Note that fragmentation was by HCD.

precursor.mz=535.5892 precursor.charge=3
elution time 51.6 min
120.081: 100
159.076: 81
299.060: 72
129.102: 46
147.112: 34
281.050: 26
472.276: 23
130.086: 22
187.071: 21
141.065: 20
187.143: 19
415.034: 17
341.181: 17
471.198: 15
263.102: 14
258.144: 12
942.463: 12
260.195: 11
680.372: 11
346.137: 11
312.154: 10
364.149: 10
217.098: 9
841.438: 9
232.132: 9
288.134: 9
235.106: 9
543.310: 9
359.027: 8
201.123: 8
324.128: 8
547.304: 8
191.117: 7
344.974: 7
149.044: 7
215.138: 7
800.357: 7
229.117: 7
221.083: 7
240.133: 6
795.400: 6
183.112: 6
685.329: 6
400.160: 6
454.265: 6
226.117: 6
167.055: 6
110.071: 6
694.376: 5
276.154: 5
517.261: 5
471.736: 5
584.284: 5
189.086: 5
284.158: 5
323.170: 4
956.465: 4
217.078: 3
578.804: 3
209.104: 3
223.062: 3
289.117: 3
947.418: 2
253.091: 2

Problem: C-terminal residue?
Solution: L/I, that is, leucine or isoleucine.

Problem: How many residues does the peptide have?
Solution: Residues: 14.

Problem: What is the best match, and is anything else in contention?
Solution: DAFDTLFDHAPDKL
Estimated confidence: 99%

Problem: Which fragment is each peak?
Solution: [(110.071, "H immonium"), (120.081, "F immonium"), (159.076, "a2"), (187.071, "b2"), (260.195, "y2"), (324.128, "internal DHA"), (341.181, "internal PDK"), (346.137, "internal FDT-H2O"), (364.149, "internal FDT"), (400.160, "internal FDH"), (454.265, "y4-H2O"), (471.198, "internal FDHA"), (471.736, "y8++"), (472.276, "y4"), (543.310, "y5"), (578.804, "y10++"), (680.372, "y6"), (795.400, "y7"), (942.463, "y8")]

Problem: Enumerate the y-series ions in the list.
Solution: y2, y4, y5, y6, y7, y8 and y10.

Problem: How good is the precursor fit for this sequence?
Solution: By calculation the m/z is 535.5912, which means an error of -3.8 ppm.

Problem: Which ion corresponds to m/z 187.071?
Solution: Ion: b2. m/z: 187.071. Corresponds to the first 2 residues (DA), charge 1+.

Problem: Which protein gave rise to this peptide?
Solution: Alpha-parvin (PARVA, Q9NVD7), residues 248 to 261; it is shared, with other genes numbering 1.